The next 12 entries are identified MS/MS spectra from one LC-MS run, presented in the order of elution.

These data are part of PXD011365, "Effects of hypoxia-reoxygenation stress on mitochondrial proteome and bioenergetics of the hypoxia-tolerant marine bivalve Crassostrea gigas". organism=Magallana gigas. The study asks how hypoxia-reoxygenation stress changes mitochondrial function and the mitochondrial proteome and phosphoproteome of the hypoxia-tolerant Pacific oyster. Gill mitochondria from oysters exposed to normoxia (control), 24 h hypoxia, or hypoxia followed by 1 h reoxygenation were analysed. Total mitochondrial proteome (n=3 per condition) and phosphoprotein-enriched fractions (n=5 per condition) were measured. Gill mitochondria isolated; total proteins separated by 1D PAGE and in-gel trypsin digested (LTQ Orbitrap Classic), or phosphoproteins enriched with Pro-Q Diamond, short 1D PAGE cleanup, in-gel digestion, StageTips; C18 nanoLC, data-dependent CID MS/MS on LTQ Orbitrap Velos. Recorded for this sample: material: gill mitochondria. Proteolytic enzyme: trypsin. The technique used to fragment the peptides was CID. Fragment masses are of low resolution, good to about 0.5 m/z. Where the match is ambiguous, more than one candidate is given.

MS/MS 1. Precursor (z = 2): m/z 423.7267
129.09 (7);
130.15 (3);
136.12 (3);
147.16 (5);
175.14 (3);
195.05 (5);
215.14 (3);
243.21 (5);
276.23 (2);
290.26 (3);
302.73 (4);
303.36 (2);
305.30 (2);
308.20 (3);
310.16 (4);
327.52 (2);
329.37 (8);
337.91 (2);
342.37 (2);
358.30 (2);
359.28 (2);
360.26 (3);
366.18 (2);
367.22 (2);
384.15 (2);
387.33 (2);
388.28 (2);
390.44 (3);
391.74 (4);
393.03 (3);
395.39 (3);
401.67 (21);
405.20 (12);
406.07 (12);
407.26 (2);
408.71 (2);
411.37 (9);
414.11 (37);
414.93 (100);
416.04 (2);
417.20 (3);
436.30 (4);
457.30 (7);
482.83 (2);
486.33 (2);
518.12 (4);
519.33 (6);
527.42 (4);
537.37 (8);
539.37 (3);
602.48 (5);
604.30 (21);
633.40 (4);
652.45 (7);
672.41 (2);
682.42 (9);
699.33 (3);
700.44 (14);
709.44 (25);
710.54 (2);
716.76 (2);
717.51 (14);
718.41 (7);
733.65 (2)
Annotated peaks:
* 147.16 = y(1) +K
* 310.16 = y(2) +Y
* 411.37 = y(3) +T
* 539.37 = y(4) +Q
* 652.45 = y(5) +I
* 709.44 = y(6) +G
* 195.05 = b(2) +HG
* 308.20 = b(3) +I
* 436.30 = b(4) +Q
* 537.37 = b(5) +T
* 700.44 = b(6) +Y
* 290.26 = b(3)-H2O
* 519.33 = b(5)-H2O
* 682.42 = b(6)-H2O
* 672.41 = a(6)
* 414.93 = precursor-H2O^2+
* 136.12 = Y immonium
* 710.54 = y(6) 13C
Interpretation: HGIQTYK, 0.99
Molecular formula: C38H59N11O11 | Share of listed intensity explained: 46% | Observed mass: 845.439 Da | Stretches of unproven order: none

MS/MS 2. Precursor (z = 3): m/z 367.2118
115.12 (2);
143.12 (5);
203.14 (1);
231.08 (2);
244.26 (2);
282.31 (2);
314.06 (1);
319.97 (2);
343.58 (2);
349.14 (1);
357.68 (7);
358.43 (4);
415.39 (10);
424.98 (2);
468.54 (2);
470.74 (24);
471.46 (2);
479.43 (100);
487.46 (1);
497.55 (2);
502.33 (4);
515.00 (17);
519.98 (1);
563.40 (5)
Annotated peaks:
* 244.26 = y(4)^2+
* 358.43 = y(6)^2+ +VE
* 415.39 = y(7)^2+ +N
* 479.43 = y(8)^2+ +Q
* 515.00 = y(9)^2+ +A
* 143.12 = b(2) +AA
* 470.74 = y(8)-NH3^2+ or y(8)-H2O^2+
Interpretation: AAQNVEAIRK, 0.99
Molecular formula: C46H82N16O15 | Share of listed intensity explained: 81% | Observed mass: 1098.614 Da | Stretches of unproven order: V5-E6, A7-K10

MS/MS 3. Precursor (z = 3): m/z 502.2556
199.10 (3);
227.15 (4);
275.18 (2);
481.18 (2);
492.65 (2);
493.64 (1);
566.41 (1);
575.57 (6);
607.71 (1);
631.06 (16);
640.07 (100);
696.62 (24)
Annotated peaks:
* 275.18 = y(2) +KK
* 575.57 = y(10)^2+
* 640.07 = y(11)^2+ +E
* 696.62 = y(12)^2+ +L
* 227.15 = b(2) +IL
* 631.06 = y(11)-H2O^2+
* 492.65 = b(9)-H2O^2+
* 199.10 = a(2)
Interpretation: ILEEM[Oxidation]SGPEVEKK, 0.90
Molecular formula: C64H109N15O24S | Share of listed intensity explained: 96% | Observed mass: 1503.745 Da | Stretches of unproven order: E4-E11

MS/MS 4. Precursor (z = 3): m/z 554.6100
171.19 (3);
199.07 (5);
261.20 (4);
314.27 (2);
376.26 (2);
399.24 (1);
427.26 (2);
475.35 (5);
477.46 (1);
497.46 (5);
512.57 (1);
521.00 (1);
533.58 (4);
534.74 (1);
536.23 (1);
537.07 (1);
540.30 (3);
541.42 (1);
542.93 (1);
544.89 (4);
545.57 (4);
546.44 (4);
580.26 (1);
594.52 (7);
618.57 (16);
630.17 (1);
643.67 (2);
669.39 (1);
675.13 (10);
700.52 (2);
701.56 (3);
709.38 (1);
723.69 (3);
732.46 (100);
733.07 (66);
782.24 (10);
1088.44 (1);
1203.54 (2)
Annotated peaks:
* 261.20 = y(2) +NK
* 376.26 = y(3) +D
* 475.35 = y(4) +V
* 709.38 = y(6) +YA
* 497.46 = y(8)^2+ +HM[Oxidation]
* 618.57 = y(10)^2+ +IE
* 675.13 = y(11)^2+ +L
* 732.46 = y(12)^2+ +D
* 782.24 = y(13)^2+ +V
* 199.07 = b(2) +VV
* 314.27 = b(3) +D
* 427.26 = b(4) +L
* 540.30 = b(5) +I
* 669.39 = b(6) +E
* 594.52 = b(10)^2+
* 701.56 = b(12)^2+ +VD
* 171.19 = a(2)
* 541.42 = b(5) 13C
Interpretation: VVDLIEHM[Oxidation]YAVDNK, 0.99
Molecular formula: C73H116N18O24S | Share of listed intensity explained: 63% | Observed mass: 1660.808 Da | Stretches of unproven order: H7-M8, Y9-A10, N13-K14

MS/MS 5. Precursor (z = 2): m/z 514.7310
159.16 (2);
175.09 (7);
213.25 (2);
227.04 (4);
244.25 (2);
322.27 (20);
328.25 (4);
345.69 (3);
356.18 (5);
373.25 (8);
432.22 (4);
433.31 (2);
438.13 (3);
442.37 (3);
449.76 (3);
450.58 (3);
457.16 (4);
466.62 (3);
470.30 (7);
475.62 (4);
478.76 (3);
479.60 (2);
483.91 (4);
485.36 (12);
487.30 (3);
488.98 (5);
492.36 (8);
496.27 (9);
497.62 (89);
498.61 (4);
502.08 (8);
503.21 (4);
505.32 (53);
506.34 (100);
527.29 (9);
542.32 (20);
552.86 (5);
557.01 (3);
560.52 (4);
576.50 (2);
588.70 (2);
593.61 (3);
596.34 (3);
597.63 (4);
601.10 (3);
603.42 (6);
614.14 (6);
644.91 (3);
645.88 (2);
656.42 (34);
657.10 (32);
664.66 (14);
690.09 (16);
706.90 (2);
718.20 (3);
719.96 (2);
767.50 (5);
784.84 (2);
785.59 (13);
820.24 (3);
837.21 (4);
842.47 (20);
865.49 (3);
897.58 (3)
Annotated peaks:
* 322.27 = y(2) +FR
* 485.36 = y(3) +Y
* 542.32 = y(4) +G
* 656.42 = y(5) +N
* 785.59 = y(6) +E
* 842.47 = y(7) +G
* 244.25 = b(2) +WG
* 373.25 = b(3) +E
* 487.30 = b(4) +N
* 767.50 = y(6)-H2O
* 470.30 = b(4)-NH3
* 527.29 = b(5)-NH3
* 505.32 = precursor-H2O^2+
Interpretation: WGENGYFR, 0.99
Molecular formula: C48H61N13O13 | Share of listed intensity explained: 33% | Observed mass: 1027.447 Da | Stretches of unproven order: F7-R8

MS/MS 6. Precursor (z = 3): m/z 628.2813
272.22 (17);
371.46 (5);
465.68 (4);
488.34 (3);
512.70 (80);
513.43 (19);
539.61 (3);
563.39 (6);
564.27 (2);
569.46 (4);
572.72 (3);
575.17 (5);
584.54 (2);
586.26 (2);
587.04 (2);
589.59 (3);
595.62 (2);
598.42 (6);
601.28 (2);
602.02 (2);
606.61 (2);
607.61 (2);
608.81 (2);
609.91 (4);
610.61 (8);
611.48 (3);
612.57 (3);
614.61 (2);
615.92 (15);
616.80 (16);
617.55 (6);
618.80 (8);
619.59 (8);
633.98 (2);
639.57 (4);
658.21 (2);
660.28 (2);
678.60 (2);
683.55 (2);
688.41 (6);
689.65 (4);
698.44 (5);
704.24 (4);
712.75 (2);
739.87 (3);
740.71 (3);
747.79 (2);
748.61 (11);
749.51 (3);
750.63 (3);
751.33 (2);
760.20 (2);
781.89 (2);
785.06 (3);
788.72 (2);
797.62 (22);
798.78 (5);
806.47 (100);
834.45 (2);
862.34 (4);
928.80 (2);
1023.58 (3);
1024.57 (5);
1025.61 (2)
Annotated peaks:
* 272.22 = y(2) +PR
* 488.34 = y(4) +TD
* 688.41 = y(6) +AE
* 834.45 = b(7)
* 598.42 = b(10)^2+ +DDM
* 698.44 = b(12)^2+ +AE
* 806.47 = b(14)^2+ +TD
* 797.62 = b(14)-H2O^2+
Interpretation: QKEVFAMDDMAETDPR, 0.90
Molecular formula: C78H123N21O29S2 | Share of listed intensity explained: 34% | Observed mass: 1881.822 Da | Stretches of unproven order: Q1-M7, D8-M10, A11-E12, T13-D14, P15-R16

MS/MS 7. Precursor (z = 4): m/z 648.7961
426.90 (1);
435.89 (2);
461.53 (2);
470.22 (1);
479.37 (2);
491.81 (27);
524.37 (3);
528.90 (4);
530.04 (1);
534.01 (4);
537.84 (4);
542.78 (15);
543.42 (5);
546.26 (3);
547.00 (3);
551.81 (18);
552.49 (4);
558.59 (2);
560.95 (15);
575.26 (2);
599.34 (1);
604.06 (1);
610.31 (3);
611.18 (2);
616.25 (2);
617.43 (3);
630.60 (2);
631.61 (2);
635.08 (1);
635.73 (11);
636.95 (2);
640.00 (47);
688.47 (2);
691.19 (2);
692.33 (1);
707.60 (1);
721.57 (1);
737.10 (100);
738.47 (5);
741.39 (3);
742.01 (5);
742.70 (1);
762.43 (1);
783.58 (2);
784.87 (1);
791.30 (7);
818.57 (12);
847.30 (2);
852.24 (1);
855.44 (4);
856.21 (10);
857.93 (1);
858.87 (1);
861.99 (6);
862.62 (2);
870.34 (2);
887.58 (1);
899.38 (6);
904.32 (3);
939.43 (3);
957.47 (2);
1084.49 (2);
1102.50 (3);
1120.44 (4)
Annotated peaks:
* 688.47 = y(11)^2+
* 737.10 = y(12)^2+ +P
* 491.81 = y(12)^3+
* 818.57 = y(13)^2+ +Y
* 861.99 = y(14)^2+ +S
* 524.37 = b(5)
* 870.34 = b(9)
* 1120.44 = b(11) +SY
* 560.95 = b(11)^2+
* 939.43 = b(10)-H2O
* 551.81 = b(11)-H2O^2+
Interpretation: GSEHLSDGSSYPMELHVVNYNEK, 0.90
Molecular formula: C111H166N30O40S | Share of listed intensity explained: 48% | Observed mass: 2591.155 Da | Stretches of unproven order: G1-L5, S6-S9, M13-K23

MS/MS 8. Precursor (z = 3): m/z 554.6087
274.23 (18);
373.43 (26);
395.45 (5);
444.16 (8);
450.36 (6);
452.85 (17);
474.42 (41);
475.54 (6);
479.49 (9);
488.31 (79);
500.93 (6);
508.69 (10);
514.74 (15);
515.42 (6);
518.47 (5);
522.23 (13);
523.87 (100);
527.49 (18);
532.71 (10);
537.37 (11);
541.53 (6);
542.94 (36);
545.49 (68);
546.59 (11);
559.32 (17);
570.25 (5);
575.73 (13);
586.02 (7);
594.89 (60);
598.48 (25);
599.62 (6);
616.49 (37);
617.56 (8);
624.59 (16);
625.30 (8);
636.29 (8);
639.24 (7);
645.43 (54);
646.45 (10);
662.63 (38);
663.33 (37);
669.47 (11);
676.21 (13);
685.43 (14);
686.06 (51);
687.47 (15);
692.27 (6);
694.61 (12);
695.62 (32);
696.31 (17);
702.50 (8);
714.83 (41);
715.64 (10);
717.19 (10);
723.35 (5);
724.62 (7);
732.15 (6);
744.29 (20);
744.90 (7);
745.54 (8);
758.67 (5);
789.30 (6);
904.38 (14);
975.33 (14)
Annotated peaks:
* 274.23 = y(2) +VR
* 373.43 = y(3) +V
* 474.42 = y(4) +T
* 545.49 = y(5) +A
* 616.49 = y(6) +A
* 687.47 = y(7) +A
* 758.67 = y(8) +A
* 676.21 = b(6)
* 789.30 = b(7) +L
* 904.38 = b(8) +D
* 452.85 = b(8)^2+
* 488.31 = b(9)^2+ +A
* 523.87 = b(10)^2+ +A
* 559.32 = b(11)^2+ +A
* 594.89 = b(12)^2+ +A
* 645.43 = b(13)^2+ +T
* 527.49 = y(5)-H2O
* 598.48 = y(6)-H2O
* 669.47 = y(7)-H2O
* 479.49 = b(9)-H2O^2+
* 586.02 = b(12)-H2O^2+
* 686.06 = b(14)-H2O^2+
* 475.54 = y(4) 13C
* 546.59 = y(5) 13C
* 599.62 = y(6)-H2O 13C
* 617.56 = y(6) 13C
Interpretation: IM[Oxidation]ADDNLDAAAATVVR, 0.99
Molecular formula: C68H116N20O26S | Share of listed intensity explained: 59% | Observed mass: 1660.804 Da | Stretches of unproven order: I1-N6, V15-R16

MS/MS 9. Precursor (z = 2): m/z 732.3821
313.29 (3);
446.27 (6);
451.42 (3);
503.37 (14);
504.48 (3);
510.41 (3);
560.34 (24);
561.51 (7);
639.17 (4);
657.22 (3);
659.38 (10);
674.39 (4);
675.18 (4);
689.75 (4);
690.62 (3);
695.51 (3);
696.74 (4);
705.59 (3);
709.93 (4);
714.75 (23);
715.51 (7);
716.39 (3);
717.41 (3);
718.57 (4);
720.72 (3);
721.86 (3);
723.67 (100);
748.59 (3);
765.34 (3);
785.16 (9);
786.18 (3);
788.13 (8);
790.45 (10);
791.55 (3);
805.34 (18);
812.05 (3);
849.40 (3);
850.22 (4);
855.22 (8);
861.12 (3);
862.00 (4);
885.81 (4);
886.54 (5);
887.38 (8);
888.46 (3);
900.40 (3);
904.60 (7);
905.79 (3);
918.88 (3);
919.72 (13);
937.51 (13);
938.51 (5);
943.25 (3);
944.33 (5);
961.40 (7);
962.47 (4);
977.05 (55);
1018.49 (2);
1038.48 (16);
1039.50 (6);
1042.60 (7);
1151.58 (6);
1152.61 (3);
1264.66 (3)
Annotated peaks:
* 446.27 = y(4)
* 503.37 = y(5) +G
* 560.34 = y(6) +G
* 659.38 = y(7) +V
* 790.45 = y(8) +M
* 937.51 = y(9) +F
* 1038.48 = y(10) +T
* 1151.58 = y(11) +L
* 1264.66 = y(12) +L
* 313.29 = b(3) +QAL
* 674.39 = b(6) +LTF
* 805.34 = b(7) +M
* 904.60 = b(8) +V
* 1018.49 = b(10) +GG
* 510.41 = b(5)-NH3
* 886.54 = b(8)-H2O
* 723.67 = precursor-H2O^2+
* 504.48 = y(5) 13C
* 561.51 = y(6) 13C
* 791.55 = y(8) 13C
* 905.79 = b(8) 13C
* 938.51 = y(9) 13C
* 1039.50 = y(10) 13C
* 1152.61 = y(11) 13C
Interpretation: QALLTFMVGGPDSK, 0.99
Molecular formula: C65H106N16O20S | Share of listed intensity explained: 53% | Observed mass: 1462.750 Da | Stretches of unproven order: Q1-A2, P11-K14

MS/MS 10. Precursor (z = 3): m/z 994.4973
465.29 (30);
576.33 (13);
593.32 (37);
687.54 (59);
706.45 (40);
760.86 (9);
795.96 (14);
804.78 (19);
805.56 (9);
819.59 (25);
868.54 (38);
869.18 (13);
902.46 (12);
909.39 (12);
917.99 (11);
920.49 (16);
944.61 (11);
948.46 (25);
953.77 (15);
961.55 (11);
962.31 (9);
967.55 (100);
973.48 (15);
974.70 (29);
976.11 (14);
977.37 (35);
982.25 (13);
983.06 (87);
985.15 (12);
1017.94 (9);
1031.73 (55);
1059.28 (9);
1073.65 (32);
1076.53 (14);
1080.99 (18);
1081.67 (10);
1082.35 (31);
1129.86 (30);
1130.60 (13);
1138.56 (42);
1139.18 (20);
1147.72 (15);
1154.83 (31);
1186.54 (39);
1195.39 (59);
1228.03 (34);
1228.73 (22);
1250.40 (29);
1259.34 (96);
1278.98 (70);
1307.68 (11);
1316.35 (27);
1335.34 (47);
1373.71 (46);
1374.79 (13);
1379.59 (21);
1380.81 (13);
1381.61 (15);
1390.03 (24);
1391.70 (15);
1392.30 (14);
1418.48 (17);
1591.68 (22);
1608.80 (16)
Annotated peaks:
* 465.29 = y(4)
* 593.32 = y(5) +Q
* 706.45 = y(6) +L
* 819.59 = y(7) +I
* 948.46 = y(8) +E
* 1076.53 = y(9) +Q
* 1147.72 = y(10) +A
* 1373.71 = y(12) +PE
* 687.54 = y(12)^2+
* 760.86 = y(13)^2+ +F
* 868.54 = y(15)^2+ +SK
* 974.70 = y(17)^2+ +PD
* 1031.73 = y(19)^2+ +GG
* 1080.99 = y(20)^2+ +V
* 1154.83 = y(21)^2+ +M[Oxidation]
* 1228.03 = y(22)^2+ +F
* 1278.98 = y(23)^2+ +T
* 1335.34 = y(24)^2+ +L
* 1391.70 = y(25)^2+ +L
* 920.49 = b(8)
* 1608.80 = b(15)
* 917.99 = b(17)^2+ +PE
* 953.77 = b(18)^2+ +A
* 1017.94 = b(19)^2+ +Q
* 1082.35 = b(20)^2+ +E
* 1138.56 = b(21)^2+ +I
* 1195.39 = b(22)^2+ +L
* 1259.34 = b(23)^2+ +Q
* 1316.35 = b(24)^2+ +N
* 1390.03 = b(25)^2+ +M[Oxidation]
* 576.33 = y(5)-NH3
* 1130.60 = y(10)-NH3
* 902.46 = b(8)-H2O
* 795.96 = b(15)-H2O^2+
* 944.61 = b(18)-H2O^2+
* 1129.86 = b(21)-H2O^2+
* 1250.40 = b(23)-H2O^2+
* 1418.48 = b(26)^2+ or y(26)-H2O^2+
* 1374.79 = y(12) 13C
Interpretation: QALLTFM[Oxidation]VGGPDSKFPEAQEILQNM[Oxidation]GK, 0.99
Molecular formula: C131H209N33O42S2 | Share of listed intensity explained: 66% | Observed mass: 2980.470 Da | Stretches of unproven order: Q1-A2, P11-D12, S13-K14, P16-E17, G26-K27

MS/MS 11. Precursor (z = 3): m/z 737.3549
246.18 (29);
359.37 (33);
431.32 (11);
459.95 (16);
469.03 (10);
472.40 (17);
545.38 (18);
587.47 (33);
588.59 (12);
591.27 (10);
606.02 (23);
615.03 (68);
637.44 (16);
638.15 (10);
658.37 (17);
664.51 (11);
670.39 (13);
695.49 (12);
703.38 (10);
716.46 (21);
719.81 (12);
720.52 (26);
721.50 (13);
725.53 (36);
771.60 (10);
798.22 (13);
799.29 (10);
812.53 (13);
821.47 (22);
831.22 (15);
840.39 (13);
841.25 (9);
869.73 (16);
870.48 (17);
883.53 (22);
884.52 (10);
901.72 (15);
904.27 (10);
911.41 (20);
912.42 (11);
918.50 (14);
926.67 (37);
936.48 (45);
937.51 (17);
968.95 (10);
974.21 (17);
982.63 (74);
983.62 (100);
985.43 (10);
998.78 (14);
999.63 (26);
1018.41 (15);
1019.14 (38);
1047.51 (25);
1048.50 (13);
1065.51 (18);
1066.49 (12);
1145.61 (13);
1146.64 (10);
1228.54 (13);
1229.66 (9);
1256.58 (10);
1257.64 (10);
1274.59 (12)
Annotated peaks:
* 246.18 = y(2) +AR
* 359.37 = y(3) +I
* 472.40 = y(4) +L
* 587.47 = y(5) +D
* 821.47 = y(7) +SM[Oxidation]
* 936.48 = y(8) +D
* 469.03 = y(8)^2+
* 1065.51 = y(9) +E
* 1228.54 = y(10) +Y
* 615.03 = y(10)^2+
* 664.51 = y(11)^2+ +V
* 720.52 = b(5)
* 883.53 = b(6) +Y
* 982.63 = b(7) +V
* 1145.61 = b(8) +Y
* 1274.59 = b(9) +E
* 638.15 = b(9)^2+
* 695.49 = b(10)^2+ +D
* 812.53 = b(12)^2+ +SM[Oxidation]
* 926.67 = b(14)^2+ +DL
* 716.46 = y(6)-H2O
* 459.95 = y(8)-H2O^2+
* 606.02 = y(10)-H2O^2+
* 703.38 = b(5)-NH3
* 974.21 = b(15)-H2O^2+
* 588.59 = y(5) 13C
* 721.50 = b(5) 13C
* 884.52 = b(6) 13C
* 937.51 = y(8) 13C
* 1066.49 = y(9) 13C
* 1146.64 = b(8) 13C
* 1229.66 = y(10) 13C
Interpretation: LKYWEYVYEDSM[Oxidation]DLIAR, 0.99
Molecular formula: C102H148N22O31S | Share of listed intensity explained: 55% | Observed mass: 2209.043 Da | Stretches of unproven order: L1-E5, S11-M12, A16-R17

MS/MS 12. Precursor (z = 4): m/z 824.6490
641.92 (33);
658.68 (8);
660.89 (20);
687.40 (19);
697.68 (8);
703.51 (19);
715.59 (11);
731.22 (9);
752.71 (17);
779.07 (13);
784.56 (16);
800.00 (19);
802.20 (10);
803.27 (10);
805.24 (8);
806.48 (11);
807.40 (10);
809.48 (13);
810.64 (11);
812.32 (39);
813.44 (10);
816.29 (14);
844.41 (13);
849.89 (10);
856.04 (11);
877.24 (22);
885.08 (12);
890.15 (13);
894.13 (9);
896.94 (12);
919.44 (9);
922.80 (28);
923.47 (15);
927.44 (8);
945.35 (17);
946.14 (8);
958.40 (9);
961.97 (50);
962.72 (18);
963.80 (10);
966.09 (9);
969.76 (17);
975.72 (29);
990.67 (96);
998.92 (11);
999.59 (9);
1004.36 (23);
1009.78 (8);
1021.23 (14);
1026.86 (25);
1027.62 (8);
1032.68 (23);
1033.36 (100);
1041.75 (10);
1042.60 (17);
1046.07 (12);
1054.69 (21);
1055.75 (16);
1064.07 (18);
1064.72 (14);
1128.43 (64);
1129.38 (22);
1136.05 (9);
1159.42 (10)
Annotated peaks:
* 961.97 = y(16)^2+
* 641.92 = y(16)^3+
* 990.67 = y(17)^2+ +G
* 1054.69 = y(18)^2+ +Q
* 731.22 = b(7)
* 844.41 = b(8) +L
* 945.35 = b(9) +T
* 800.00 = b(15)^2+ or y(13)^2+
Interpretation: TVGNPFDLTNEQGPQVDQEQTDKIMSYIK, 0.90
Molecular formula: C142H223N37O51S | Share of listed intensity explained: 22% | Observed mass: 3294.567 Da | Stretches of unproven order: T1-D7, N10-E11, P14-K29